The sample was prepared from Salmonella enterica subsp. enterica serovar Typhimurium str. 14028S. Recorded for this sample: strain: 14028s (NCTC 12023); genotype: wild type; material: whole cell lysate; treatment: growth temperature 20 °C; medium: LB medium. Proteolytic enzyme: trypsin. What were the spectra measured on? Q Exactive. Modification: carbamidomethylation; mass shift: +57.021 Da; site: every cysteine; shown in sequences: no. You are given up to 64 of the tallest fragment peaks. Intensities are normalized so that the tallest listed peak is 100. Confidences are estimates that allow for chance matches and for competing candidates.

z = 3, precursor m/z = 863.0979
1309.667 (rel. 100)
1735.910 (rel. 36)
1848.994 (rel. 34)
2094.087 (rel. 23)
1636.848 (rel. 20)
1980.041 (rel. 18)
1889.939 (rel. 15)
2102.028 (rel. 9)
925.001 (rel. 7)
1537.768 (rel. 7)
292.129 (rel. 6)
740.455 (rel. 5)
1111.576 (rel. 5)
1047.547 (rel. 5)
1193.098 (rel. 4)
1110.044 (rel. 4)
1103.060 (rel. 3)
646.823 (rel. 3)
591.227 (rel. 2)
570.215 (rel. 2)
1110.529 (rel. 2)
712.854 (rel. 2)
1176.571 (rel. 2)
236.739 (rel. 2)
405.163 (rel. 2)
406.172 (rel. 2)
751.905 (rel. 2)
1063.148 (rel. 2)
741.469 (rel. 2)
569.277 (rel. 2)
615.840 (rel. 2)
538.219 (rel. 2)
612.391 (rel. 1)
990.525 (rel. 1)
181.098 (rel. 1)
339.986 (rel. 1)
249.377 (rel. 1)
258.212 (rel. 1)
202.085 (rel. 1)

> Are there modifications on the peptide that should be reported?
No, there is none to report.

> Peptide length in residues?
22 residues long.

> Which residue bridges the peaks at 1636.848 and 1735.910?
The distance between the peaks is 99.062, which fits the residue mass of valine (V), 99.068.

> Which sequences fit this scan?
{"AMYQNMLVVIDPNQDDQPALRR": 0.99}

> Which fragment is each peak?
y11 = 1309.67; y15 = 1735.91; y16 = 1848.99; y18 = 2094.09; y14 = 1636.85; y17 = 1980.04; y16(2+) = 925.00; y13 = 1537.77; int(YQ) = 292.13; y6 = 740.46; y19(2+) = 1111.58; y18(2+) = 1047.55; y20(2+) = 1193.10; y19-NH3(2+) = 1103.06; y11-NH3(2+) = 646.82; b5-NH3 = 591.23; int(PNQDD) = 570.22; y12(2+) = 712.85; int(YQN) = 406.17; y5 = 612.39; y17(2+) = 990.53

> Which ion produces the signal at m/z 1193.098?
The annotation at m/z 1193.098 is y20(2+), which stands for the last 20 residues (YQNMLVVIDPNQDDQPALRR), charge 2+.

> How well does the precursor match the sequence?
The m/z calculates to 863.0967, so the error is +1.4 ppm.

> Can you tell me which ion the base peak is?
That's y11 at m/z 1309.667, in other words the last 11 residues (PNQDDQPALRR), charge 1+.